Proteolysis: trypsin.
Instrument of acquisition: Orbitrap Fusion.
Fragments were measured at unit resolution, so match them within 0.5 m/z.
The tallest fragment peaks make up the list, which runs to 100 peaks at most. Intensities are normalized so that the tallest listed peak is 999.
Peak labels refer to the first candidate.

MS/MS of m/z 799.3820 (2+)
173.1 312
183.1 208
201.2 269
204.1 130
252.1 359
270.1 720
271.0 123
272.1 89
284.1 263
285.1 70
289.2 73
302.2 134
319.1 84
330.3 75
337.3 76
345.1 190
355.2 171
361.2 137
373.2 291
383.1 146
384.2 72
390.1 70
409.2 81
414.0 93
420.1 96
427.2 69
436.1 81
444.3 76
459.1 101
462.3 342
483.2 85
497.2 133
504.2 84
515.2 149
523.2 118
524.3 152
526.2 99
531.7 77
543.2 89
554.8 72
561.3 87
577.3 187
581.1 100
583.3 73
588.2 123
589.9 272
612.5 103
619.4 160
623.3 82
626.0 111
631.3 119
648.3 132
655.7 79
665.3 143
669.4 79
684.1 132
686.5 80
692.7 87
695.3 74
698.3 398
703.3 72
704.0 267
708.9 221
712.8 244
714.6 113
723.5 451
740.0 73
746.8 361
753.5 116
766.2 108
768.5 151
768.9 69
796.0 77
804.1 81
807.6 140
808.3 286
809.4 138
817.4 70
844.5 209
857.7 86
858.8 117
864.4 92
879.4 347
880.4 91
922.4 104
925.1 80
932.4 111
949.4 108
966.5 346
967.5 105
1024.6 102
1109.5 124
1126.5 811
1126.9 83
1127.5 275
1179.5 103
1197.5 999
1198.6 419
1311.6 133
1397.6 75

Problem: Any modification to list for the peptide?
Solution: Yes, this peptide has carbamidomethylation on C6 and carbamidomethylation on C9.

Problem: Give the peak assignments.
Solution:
361.2,y3 +ITK
462.3,y4 +T
577.3,y5 +D
648.3,y6 +A
808.3,y7 +C[Carbamidomethyl]
879.4,y8 +A
966.5,y9 +S
1126.5,y10 +C[Carbamidomethyl]
1197.5,y11 +A
655.7,y12++ +I
1397.6,y13 +S
201.2,b2 +VT
949.4,y9-NH3
1109.5,y10-NH3
554.8,y10-H2O++
1179.5,y11-H2O
183.1,b2-H2O
270.1,b3-H2O
383.1,b4-H2O
932.4,b9-H2O
173.1,a2
373.2,a4
922.4,a9
809.4,y7 iso1
880.4,y8 iso1
967.5,y9 iso1
1198.6,y11 iso1

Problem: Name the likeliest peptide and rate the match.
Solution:
1. VTSIAC[Carbamidomethyl]SAC[Carbamidomethyl]ADTITK | firm

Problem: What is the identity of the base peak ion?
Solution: The ion y11 gives the peak at m/z 1197.5; it corresponds to the last 11 residues (ACSACADTITK), charge 1+.

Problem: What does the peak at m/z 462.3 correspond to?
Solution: Identity of m/z 462.3: y4 - the last 4 residues (TITK), charge 1+.